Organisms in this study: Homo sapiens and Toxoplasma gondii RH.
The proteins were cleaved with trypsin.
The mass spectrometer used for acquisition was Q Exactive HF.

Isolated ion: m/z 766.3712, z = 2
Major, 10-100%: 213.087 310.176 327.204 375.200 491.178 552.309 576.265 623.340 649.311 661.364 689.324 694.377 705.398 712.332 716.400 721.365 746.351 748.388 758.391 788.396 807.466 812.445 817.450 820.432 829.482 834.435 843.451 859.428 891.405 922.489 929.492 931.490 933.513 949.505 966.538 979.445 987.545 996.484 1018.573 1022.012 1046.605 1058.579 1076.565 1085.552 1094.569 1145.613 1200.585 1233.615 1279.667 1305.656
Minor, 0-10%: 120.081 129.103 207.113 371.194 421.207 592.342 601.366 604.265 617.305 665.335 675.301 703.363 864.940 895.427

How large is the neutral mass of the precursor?
1530.728 Da, from (m/z − 1.00728) × 2.

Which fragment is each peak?
310.176  y2 +YK
552.309  y4 +LE
623.340  y5 +A
694.377  y6 +A
807.466  y7 +I
922.489  y8 +D
1085.552  y9 +Y
1200.585  y10 +D
129.103  y1-H2O
421.207  y3-H2O
207.113  a2
371.194  internal-DIAA
491.178  internal-PDYD
604.265  internal-PDYDI
675.301  internal-PDYDIA
120.081  imm. F

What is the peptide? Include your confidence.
{"FSPDYDIAALEYK": "secure"}

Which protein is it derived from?
Gamma-soluble NSF attachment protein (BN1205_011930, V4YNK5, Toxoplasma gondii), residues 44 to 56.

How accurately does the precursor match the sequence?
From the calculated m/z, 766.3694, an error of +2.4 ppm follows.